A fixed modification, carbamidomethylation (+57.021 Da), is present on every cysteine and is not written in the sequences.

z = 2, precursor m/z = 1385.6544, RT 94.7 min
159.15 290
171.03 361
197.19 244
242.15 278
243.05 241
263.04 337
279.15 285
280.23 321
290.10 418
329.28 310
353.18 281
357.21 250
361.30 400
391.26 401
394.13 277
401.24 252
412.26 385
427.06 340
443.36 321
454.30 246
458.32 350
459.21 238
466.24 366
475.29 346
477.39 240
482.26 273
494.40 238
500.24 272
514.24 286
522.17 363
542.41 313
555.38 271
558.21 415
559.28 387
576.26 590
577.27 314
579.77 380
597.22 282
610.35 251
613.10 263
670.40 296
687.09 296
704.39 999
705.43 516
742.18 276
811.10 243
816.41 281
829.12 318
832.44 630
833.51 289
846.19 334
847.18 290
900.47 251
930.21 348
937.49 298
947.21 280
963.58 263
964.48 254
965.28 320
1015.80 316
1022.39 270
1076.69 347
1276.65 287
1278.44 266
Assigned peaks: 361.30 y3; 475.29 y4; 576.26 y5; 704.39 y7; 832.44 y8; 963.58 y9; 1076.69 y10; 1276.65 y12; 1022.39 b8; 242.15 y2-H2O; 290.10 a2; 705.43 y7 isotope; 833.51 y8 isotope
ID: WMM(ox)DQSNIGSGATVAELMQGATNTLK
Match probability: 55%
Not ruled out: WM(ox)MDQSNIGSGATVAELMQGATNTLK 30%
Positional isomers that this scan does not fully resolve.

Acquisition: Source species: Salmonella phage SPN3US. Sample details: material: cells; medium: M9CA medium with glucose. The digest was prepared with trypsin. The instrument used was Orbitrap Fusion Lumos. Low-resolution MS/MS; allow 0.5 m/z on fragment masses.